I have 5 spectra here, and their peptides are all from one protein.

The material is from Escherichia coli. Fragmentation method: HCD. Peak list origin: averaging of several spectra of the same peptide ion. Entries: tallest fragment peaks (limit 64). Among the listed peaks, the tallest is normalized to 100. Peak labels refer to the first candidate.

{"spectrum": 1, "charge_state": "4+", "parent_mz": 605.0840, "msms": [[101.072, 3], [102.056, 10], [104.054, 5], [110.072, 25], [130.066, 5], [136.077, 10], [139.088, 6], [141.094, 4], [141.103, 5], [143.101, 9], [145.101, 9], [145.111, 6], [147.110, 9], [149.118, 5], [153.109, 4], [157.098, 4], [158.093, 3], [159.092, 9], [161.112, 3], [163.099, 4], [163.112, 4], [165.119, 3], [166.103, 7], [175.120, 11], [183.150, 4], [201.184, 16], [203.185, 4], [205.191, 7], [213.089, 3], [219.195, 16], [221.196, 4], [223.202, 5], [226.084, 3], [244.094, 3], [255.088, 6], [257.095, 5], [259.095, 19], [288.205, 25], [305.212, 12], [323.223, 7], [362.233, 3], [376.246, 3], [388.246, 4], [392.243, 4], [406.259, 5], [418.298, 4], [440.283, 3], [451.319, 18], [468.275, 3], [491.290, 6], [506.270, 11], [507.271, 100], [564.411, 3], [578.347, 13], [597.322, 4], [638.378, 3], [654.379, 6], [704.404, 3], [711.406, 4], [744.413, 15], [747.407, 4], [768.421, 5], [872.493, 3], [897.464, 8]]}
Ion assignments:
y1 +R	175.120
y2 +L	288.205
y6	744.413
y9²⁺ +NMK[+304.2054]	711.406
b1 +[+304.2054]-T	406.259
b3 +TF	654.379
b4 +N	768.421
b5 +E	897.464
y1-NH3	158.093
Imm-E	102.056
Imm-M	104.054
whole tag	305.212
Best hit: [+304.2054]-TTFNEVNMK[+304.2054]PIMDLR
ID confidence: 0.99
Other possibilities: none

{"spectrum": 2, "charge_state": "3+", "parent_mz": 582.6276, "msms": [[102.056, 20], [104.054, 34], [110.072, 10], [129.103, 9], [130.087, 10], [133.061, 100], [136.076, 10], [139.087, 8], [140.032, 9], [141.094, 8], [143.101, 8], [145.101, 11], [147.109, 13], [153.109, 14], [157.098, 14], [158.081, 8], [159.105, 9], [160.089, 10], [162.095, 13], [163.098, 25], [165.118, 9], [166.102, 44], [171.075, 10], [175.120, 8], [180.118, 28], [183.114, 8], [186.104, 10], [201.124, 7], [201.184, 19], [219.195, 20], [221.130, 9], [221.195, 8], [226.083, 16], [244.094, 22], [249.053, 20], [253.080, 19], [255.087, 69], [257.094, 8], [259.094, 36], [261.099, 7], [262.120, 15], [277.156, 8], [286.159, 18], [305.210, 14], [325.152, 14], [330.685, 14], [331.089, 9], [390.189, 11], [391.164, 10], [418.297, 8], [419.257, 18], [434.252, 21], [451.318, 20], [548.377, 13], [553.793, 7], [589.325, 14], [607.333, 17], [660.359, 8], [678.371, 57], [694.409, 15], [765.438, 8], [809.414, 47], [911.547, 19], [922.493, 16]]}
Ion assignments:
y1 +N	133.061
b1 +[+304.2054]-N	419.257
b3 +ST	607.333
b4 +A	678.371
b5 +M	809.414
b6 +L	922.493
b3-H2O	589.325
b4-H2O	660.359
int FNE	391.164
Imm-E	102.056
Imm-M	104.054
whole tag	305.210
Best hit: [+304.2054]-NSTAMLTTFNEVN
ID confidence: 0.99
Other possibilities: none

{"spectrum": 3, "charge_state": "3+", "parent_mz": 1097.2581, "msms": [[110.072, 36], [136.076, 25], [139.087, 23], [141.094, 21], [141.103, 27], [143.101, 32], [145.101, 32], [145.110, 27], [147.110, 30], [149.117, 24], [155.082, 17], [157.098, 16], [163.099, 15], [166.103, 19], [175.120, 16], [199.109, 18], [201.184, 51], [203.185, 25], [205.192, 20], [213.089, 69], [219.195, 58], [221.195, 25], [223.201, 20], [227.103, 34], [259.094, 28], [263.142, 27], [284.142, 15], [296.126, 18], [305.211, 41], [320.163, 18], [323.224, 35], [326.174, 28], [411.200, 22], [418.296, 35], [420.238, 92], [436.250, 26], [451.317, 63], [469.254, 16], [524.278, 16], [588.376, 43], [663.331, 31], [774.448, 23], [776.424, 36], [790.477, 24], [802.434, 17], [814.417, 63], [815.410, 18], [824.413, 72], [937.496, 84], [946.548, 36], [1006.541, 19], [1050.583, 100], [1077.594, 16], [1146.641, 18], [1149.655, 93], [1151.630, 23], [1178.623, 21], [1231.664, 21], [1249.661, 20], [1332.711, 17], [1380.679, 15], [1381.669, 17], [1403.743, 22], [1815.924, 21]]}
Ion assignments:
y1 +K[+304.2054]	451.317
y2 +H	588.376
y3 +W	774.448
y5 +AT	946.548
y7 +TV	1146.641
y9 +DA	1332.711
y10 +A	1403.743
y14	1815.924
b1 +[+304.2054]-M	436.250
b5	824.413
b6 +I	937.496
b7 +L	1050.583
b8 +V	1149.655
int PDL	326.174
Imm-H	110.072
whole tag	305.211
Best hit: [+304.2054]-MSSVDILVPDLPESVADATVATWHK[+304.2054]
ID confidence: 0.99
Other possibilities: none

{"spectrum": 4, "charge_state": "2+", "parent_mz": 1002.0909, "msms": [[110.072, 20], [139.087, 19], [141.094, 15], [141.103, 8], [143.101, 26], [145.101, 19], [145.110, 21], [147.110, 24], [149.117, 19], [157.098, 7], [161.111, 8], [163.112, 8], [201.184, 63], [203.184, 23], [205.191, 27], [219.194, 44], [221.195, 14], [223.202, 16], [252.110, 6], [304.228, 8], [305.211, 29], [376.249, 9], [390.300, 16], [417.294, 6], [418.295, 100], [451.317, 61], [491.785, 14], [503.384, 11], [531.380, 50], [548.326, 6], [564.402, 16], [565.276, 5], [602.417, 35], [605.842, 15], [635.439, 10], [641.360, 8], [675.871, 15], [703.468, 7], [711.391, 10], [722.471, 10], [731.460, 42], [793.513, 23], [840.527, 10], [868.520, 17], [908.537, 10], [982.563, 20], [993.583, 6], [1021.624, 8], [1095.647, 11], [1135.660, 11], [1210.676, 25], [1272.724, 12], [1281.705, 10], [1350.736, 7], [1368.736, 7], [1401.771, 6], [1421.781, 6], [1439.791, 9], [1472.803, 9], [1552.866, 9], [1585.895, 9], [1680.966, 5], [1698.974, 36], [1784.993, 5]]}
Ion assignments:
y1 +K[+304.2054]	451.317
y2 +I	564.402
y3 +A	635.439
y4 +S	722.471
y5 +A	793.513
y6 +D	908.537
y7 +L	1021.624
y8 +N	1135.660
y9 +H	1272.724
y10 +E	1401.771
y11 +A	1472.803
y12 +L	1585.895
b1 +[+304.2054]-L	418.295
b2 +L	531.380
b3 +A	602.417
b4 +E	731.460
b5 +H	868.520
b6 +N	982.563
b6²⁺	491.785
b7 +L	1095.647
b7²⁺	548.326
b8 +D	1210.676
b8²⁺	605.842
b9 +A	1281.705
b9²⁺	641.360
b10 +S	1368.736
b11 +A	1439.791
b12 +I	1552.866
b10-H2O	1350.736
b10-H2O²⁺	675.871
b11-H2O	1421.781
b11-H2O²⁺	711.391
a1	390.300
a2	503.384
a4	703.468
a5	840.527
parent-NH3²⁺	993.583
int HN	252.110
Imm-H	110.072
whole tag	305.211
Best hit: [+304.2054]-LLAEHNLDASAIK[+304.2054]
ID confidence: 0.99
Other possibilities: none

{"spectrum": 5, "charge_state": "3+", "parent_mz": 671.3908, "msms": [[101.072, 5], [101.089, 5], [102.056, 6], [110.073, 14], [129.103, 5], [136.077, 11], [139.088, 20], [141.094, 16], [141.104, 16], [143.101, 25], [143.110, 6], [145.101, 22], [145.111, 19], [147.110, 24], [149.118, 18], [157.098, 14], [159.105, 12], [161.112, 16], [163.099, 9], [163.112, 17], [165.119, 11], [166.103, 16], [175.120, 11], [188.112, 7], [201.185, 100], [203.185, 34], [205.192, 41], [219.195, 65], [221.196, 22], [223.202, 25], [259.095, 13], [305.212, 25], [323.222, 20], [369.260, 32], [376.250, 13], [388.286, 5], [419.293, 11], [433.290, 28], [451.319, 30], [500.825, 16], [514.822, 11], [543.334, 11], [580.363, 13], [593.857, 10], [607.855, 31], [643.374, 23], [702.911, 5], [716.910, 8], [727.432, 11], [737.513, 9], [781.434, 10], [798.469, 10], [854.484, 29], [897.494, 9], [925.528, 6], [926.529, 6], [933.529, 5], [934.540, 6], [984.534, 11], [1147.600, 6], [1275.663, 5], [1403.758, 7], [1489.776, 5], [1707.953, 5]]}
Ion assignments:
y1 +K[+304.2054]	451.319
y2 +E	580.363
y3 +F	727.432
y4 +A	798.469
y6 +GE	984.534
y7 +Y	1147.600
y8 +Q	1275.663
b1 +[+304.2054]-K[+304.2054]	737.513
b1²⁺	369.260
b2²⁺ +Q	433.290
b3²⁺ +Y	514.822
b4²⁺ +G	543.334
b5²⁺ +E	607.855
b6²⁺ +A	643.374
b7²⁺ +F	716.910
b8²⁺ +E	781.434
Imm-Q	101.072
Imm-E	102.056
Imm-Y	136.077
whole tag	305.212
Best hit: [+304.2054]-K[+304.2054]QYGEAFEK[+304.2054]
ID confidence: 0.99
Other possibilities: none

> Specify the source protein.
Dihydrolipoyllysine-residue succinyltransferase component of 2-oxoglutarate dehydrogenase complex (sucB, P0AFG6).

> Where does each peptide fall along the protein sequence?
MSSVDILVPDLPESVADATVATWHK (1-25), LLAEHNLDASAIK (121-133), NSTAMLTTFNEVN (197-209), TTFNEVNMKPIMDLR (203-217), KQYGEAFEK (218-226).

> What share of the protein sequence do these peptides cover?
Together they cover 68 out of 405 residues (17%).